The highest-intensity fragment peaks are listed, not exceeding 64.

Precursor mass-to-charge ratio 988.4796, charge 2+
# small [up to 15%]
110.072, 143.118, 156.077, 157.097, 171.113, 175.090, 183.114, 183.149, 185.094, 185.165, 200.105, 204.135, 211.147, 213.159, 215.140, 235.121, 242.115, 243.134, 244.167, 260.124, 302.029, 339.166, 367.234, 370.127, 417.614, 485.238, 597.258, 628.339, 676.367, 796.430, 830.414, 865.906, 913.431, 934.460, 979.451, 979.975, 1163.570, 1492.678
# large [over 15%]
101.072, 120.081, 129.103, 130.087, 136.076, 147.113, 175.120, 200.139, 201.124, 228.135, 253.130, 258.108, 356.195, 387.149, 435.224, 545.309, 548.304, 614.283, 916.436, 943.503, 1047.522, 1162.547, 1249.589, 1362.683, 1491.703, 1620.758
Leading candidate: NLQEEISDLT[Formyl]EQLGSSGK
Posterior probability: 85%
Matched intensity: 64%
Bonds covered: 13 of 17
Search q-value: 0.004
From protein: Myosin-7 (MYH7, P12883)
Protein positions: 1504-1521
Species: Homo sapiens
Order not shown by the fragments: N1-L2, T10-E11, G14-S16
Interpreted peaks: 101.07 Q immonium, 129.10 y1-H2O, 130.09 y1-NH3, 143.12 int LG-CO, 147.11 y1, 171.11 int LG, 183.11 int IS-H2O, 200.14 a2, 201.12 int IS, 204.14 y2, 215.14 int EI-CO, 228.14 b2, 243.13 int EI, 258.11 int QE, 339.17 b3-NH3, 356.20 b3, 387.15 int QEE, 435.22 y5, 485.24 b4, 548.30 y6, 597.26 b5-NH3, 614.28 b5, 676.37 y7, 865.91 y16-H2O 2+, 916.44 y9-H2O, 934.46 y9, 979.98 precursor-NH3 2+, 1047.52 y10, 1162.55 y11, 1249.59 y12, 1362.68 y13, 1491.70 y14, 1620.76 y15

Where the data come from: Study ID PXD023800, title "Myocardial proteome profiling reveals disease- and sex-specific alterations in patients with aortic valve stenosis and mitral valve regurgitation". Derived from Homo sapiens. Sample conditions: run type: pooled QC; method: Q Exactive HF-X, label-free data-dependent acquisition, unfractionated. Proteins were cut into peptides with trypsin. How were the ions fragmented? By HCD.